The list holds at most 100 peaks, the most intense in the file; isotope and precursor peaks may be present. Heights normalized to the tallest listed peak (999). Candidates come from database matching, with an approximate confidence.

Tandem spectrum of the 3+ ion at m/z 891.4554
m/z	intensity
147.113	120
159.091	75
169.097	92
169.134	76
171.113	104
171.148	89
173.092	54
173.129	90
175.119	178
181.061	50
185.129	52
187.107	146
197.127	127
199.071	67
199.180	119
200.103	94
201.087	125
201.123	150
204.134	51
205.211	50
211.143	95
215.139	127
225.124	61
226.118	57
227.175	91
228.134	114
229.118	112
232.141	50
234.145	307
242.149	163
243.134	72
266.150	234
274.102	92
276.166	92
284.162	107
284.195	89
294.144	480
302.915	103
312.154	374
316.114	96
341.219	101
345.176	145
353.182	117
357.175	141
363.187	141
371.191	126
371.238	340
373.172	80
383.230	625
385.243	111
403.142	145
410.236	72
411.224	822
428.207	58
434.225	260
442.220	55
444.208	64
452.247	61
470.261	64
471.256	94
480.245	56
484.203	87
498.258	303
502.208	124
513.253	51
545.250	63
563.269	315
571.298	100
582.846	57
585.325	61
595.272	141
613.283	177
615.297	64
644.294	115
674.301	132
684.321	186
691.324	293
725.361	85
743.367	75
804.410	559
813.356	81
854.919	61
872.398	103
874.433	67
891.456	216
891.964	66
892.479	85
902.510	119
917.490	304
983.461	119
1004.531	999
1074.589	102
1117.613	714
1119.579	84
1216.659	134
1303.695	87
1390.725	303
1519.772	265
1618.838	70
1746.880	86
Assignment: [Gln->pyro-Glu]-QTVVSDAELGAVESSVISLLQEAESK [firm]
Modified residues: cyclisation to pyroglutamate on the N-terminus
Calculated monoisotopic mass: 2671.3440 Da
Error: +0.1 ppm
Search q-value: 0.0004
Measured neutral mass: 2671.344 Da
Residues the ladder does not order: Q1-V3
Matched peaks:
147.113: y1+
234.145: y2+
363.187: y3+
434.225: y4+
563.269: y5+
691.324: y6+
804.410: y7+
917.490: y8+
1004.531: y9+
1117.613: y10+
1216.659: y11+
1303.695: y12+
1390.725: y13+
1519.772: y14+
1618.838: y15+
1746.880: y17+
312.154: b3+
411.224: b4+
498.258: b5+
613.283: b6+
684.321: b7+
813.356: b8+
983.461: b10+
345.176: y3-H2O+
173.092: y3-H2O++
545.250: y5-H2O+
674.301: y6-NH3+
294.144: b3-H2O+
480.245: b5-H2O+
595.272: b6-H2O+
284.162: a3+
383.230: a4+
470.261: a5+
891.456: precursor+++
169.097: internal VS-H2O
171.113: internal LG
173.129: internal TV-CO
187.107: internal VS
199.180: internal LL-CO
201.087: internal AE
201.123: internal TV
215.139: internal EL-CO
225.124: internal EL-H2O
227.175: internal LL
228.134: internal GAV
229.118: internal VE
242.149: internal LQ
243.134: internal EL
274.102: internal SDA
316.114: internal DAE
341.219: internal LGAV
353.182: internal LQE-H2O
357.175: internal GAVE
371.191: internal LQE
373.172: internal VSDA
403.142: internal SDAE

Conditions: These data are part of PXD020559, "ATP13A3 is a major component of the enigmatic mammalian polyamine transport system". Source organism: Cricetulus griseus. Sample details: strain: CHO cells; material: cells; extract: membrane fraction. The digest was prepared with trypsin. Analysis was carried out on Q Exactive HF. Note that fragments of known charge are reported as if singly charged.